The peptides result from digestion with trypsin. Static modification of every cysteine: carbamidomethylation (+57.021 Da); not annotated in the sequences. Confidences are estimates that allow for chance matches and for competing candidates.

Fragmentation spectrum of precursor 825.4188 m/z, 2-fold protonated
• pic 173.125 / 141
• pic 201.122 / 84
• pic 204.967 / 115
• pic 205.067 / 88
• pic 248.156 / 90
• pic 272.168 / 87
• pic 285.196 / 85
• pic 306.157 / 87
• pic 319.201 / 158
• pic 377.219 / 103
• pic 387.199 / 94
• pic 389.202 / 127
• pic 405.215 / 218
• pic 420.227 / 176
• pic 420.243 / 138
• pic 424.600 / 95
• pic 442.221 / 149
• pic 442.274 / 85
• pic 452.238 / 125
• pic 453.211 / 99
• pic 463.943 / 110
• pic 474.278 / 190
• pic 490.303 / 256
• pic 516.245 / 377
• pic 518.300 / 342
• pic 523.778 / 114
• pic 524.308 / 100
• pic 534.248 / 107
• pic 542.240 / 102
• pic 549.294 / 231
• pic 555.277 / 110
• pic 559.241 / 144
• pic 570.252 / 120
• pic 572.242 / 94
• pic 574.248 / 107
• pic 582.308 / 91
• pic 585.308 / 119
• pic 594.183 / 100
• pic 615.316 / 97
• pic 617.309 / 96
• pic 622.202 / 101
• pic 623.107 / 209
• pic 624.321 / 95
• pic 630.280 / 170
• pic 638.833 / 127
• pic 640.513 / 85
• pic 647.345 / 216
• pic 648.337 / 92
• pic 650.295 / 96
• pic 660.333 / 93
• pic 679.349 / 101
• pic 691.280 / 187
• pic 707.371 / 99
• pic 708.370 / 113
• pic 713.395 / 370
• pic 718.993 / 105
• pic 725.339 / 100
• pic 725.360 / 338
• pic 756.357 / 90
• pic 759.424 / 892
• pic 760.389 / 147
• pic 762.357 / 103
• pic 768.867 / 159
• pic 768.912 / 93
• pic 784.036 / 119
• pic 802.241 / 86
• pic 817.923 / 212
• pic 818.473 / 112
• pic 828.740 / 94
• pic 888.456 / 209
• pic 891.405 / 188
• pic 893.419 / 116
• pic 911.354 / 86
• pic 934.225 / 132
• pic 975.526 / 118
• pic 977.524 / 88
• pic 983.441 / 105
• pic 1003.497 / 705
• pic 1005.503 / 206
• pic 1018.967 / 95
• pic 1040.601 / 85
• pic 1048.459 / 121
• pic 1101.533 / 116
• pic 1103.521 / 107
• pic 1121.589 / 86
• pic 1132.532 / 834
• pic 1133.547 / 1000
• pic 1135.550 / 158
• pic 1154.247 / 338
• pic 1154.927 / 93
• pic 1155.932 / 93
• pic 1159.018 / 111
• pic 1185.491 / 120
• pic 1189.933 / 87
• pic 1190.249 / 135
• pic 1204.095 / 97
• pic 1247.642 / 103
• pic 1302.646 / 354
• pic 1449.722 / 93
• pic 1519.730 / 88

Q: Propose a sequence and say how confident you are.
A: LSFGLEDEPLETATK (0.99)

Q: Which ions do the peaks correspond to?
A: 201.122 is b2, 248.156 is y2, 319.201 is y3, 377.219 is a4, 387.199 is b4-H2O, 405.215 is b4, 420.243 is y4, 490.303 is a5, 518.300 is b5, 549.294 is y5, 647.345 is b6, 725.360 is y13^2, 759.424 is y7, 762.357 is b7, 768.867 is y14^2, 888.456 is y8, 891.405 is b8, 1003.497 is y9, 1101.533 is b10, 1132.532 is y10, 1302.646 is y12, 1449.722 is y13, 1519.730 is y14-NH3

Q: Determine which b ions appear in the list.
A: b2, b4, b5, b6, b7, b8 and b10.

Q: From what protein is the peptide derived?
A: Erlin-2 (ERLIN2, O94905), residues 323 to 337.

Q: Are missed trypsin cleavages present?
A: Missed sites: 0.

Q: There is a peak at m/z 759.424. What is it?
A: Ion: y7. m/z: 759.424. Corresponds to the last 7 residues (PLETATK), charge 1+.